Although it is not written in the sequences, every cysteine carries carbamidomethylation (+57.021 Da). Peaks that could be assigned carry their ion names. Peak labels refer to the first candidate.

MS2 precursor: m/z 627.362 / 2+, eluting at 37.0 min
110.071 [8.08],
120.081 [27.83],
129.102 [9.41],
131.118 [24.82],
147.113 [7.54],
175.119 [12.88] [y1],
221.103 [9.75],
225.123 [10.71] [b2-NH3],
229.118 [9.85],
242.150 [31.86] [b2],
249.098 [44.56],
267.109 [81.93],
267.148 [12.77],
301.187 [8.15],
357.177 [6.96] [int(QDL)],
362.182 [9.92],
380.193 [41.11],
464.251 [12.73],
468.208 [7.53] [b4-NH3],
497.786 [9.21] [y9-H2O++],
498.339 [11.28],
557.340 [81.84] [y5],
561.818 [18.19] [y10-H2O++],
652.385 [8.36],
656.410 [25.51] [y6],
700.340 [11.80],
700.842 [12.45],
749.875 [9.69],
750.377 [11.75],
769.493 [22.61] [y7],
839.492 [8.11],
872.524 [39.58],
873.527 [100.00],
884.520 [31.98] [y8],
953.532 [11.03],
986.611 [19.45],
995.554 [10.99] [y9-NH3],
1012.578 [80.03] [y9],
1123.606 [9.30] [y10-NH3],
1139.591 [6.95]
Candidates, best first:
* IQQDLVPVSVR: confident, 99%
Theoretical neutral mass: 1252.7139 Da
Cleavages seen: 6 of 10
Measured neutral mass: 1252.709 Da
Order taken from the database: I1-Q2, P7-V10
Looks chimeric with: EHIPVLVYGPK, 2+, precursor 626.36. Ions: y1 at 147.11, b2 at 267.11, y3 at 301.19, b3 at 380.19, y4 at 464.25, y8 at 872.52

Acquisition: The protein sample was treated with trypsin for digestion. The fragmentation method was HCD, and the measurements were made on Orbitrap Exploris 480.